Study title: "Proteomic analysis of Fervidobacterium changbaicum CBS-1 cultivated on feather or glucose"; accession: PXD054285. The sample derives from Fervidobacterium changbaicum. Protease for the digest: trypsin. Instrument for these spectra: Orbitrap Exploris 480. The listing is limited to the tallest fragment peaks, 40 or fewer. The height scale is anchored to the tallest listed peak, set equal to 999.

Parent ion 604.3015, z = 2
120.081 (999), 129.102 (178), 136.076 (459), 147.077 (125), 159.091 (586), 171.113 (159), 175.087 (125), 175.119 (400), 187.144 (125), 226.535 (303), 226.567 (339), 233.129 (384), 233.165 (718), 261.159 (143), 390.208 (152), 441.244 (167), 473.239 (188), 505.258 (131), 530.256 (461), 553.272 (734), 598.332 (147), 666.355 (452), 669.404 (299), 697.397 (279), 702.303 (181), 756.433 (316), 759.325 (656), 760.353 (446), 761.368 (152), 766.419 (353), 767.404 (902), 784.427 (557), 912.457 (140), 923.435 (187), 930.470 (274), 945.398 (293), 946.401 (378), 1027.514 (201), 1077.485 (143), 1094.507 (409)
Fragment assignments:
| m/z | ion |
|---|---|
| 175.119 | y1 +R |
| 923.435 | y7 |
| 1094.507 | y9 +GN |
| 171.113 | b2 +IG |
| 1077.485 | y9-NH3 |
| 136.076 | imm. Y |
Peptide candidates:
1. IGNYDEIIDR - very likely, 90%
Calculated mass: 1206.5881 Da
Error: +0.3 ppm
Share of listed intensity explained: 13%
Bonds covered: 4 of 9
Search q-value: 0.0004
Protein match: Endonuclease MutS2 (mutS2, A0ABX5QPI4)
Protein positions: 149-158
Species: Fervidobacterium changbaicum
Measured neutral mass: 1206.588 Da
Apparently also in the isolation window: IDRVGGVSPYTIYQSR [z=3] - y3 390.208, y4 553.272, b6 598.332, y5 666.355, b7 697.397, y6 767.404, b8 784.427, y7 930.470, y8 1027.514